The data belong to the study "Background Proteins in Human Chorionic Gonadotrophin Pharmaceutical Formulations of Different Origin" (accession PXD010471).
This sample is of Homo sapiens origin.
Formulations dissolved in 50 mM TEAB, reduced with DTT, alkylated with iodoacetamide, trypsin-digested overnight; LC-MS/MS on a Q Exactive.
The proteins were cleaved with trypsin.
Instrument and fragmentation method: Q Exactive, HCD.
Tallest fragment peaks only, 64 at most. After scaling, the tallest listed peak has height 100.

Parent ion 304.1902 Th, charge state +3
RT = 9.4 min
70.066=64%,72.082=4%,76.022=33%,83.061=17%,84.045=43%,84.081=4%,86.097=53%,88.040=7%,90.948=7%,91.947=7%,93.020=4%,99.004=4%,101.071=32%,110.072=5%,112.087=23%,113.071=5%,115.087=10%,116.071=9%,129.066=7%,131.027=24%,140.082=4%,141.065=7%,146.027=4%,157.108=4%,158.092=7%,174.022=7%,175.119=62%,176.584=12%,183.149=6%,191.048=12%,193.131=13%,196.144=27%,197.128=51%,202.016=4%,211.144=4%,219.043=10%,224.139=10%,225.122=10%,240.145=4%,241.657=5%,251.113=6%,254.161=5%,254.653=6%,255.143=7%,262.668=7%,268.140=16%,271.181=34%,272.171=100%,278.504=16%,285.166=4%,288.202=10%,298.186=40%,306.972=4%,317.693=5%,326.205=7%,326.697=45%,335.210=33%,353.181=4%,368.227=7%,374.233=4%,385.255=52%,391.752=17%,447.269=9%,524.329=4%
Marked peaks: 175.119 y(1), 288.202 y(2), 385.255 y(3), 193.131 y(3) 2+, 271.181 y(4) 2+, 335.210 y(5) 2+, 391.752 y(6) 2+, 157.108 y(1)-H2O, 158.092 y(1)-NH3, 368.227 y(3)-NH3, 524.329 y(4)-NH3, 262.668 y(4)-NH3 2+, 326.697 y(5)-NH3 2+, 224.139 b(2)-H2O, 225.122 b(2)-NH3, 353.181 b(3)-NH3, 254.653 b(4)-H2O 2+, 255.143 b(4)-NH3 2+, 101.071 a(1), 298.186 precursor-H2O 3+, 183.149 internal PL-CO, 211.144 internal PL, 254.161 internal RP, 285.166 internal QR, 70.066 imm. P, 84.045 imm. Q-NH3, 86.097 imm. L/I, 112.087 imm. R-NH3
Proposed peptide: QLQRPLR, 99%
Modified residues: none; Molecular formula: C39H71N15O10; Explained intensity: 57%; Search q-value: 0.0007; Protein: Endosialin (CD248, Q9HCU0); Location: 95-101; Observed mass: 909.549 Da; Specificity: one end was not made by the enzyme; Order not shown by the fragments: none